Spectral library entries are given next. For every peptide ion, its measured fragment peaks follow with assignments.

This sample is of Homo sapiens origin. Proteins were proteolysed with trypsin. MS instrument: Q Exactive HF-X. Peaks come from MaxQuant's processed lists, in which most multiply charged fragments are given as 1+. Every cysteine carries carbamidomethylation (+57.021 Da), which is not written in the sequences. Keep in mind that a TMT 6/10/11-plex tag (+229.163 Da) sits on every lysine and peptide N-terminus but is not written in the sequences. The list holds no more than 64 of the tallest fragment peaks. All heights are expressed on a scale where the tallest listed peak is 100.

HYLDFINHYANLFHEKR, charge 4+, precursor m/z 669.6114
101.07,3
102.06,4 = imm. E
110.07,67 = imm. H
120.08,50 = imm. F
136.08,32 = imm. Y
155.13,3
156.12,3
169.13,7
173.15,5
175.12,17 = y1
176.16,3
186.09,3 = int AN
197.13,7
201.12,5 = int LD-CO
207.09,4
218.06,4
229.12,4 = int LD
230.17,53 = intact tag
233.17,12 = int FI-CO
235.08,11
235.11,5 = int YA
248.18,6
252.11,13 = int NH
261.16,5 = int FI
273.14,7 = int HY-CO
301.13,6 = int HY
339.24,5 = a1
349.15,4 = int YAN
367.23,31 = b1
376.28,17
502.30,3 = a2
530.29,24 = b2
532.38,12 = y2
615.38,4 = a3
643.38,14 = b3
703.38,4
758.41,100 = b4
781.46,4 = y4-NH3
798.48,7 = y4
802.45,4
877.48,13 = y12-NH3(2+)
905.48,25 = b5
915.53,5
945.55,8 = y5
949.48,5
1018.56,6 = b6
1058.63,4 = y6
1078.52,6
1086.59,6
1132.60,11 = b7
1172.68,10 = y7
1226.69,4 = y8-NH3
1243.71,38 = y8
1249.65,9
1274.83,13
1338.82,12
1389.76,4 = y9-NH3
1406.78,42 = y9
1526.82,3 = y10-NH3
1543.84,15 = y10
1623.83,5
1640.86,5 = y11-NH3
1657.88,9 = y11
2675.49,4
Confidence in the match: firm